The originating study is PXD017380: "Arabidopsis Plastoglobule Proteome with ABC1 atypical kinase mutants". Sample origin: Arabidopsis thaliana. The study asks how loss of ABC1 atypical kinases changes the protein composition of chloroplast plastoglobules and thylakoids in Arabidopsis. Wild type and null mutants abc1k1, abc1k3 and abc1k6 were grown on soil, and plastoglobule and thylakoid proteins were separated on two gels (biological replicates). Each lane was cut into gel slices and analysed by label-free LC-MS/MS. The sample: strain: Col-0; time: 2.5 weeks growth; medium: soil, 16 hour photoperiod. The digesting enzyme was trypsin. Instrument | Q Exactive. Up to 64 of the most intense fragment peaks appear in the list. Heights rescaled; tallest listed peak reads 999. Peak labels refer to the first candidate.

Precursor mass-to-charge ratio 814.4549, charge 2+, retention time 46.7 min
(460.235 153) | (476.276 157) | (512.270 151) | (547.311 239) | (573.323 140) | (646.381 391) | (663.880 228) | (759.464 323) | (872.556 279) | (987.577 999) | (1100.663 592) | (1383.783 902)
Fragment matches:
- y9, 987.577
- y13, 1383.783
- y10, 1100.663
- y6, 646.381
- y7, 759.464
- y8, 872.556
- y5, 547.311
- y12^2, 663.880
- y4, 476.276
Best candidate: MLGPEIDLIVADITK 99%
Modified residues: none; Molecular formula: C73H126N16O23S; Error: +3.1 ppm; Intensity explained: 90%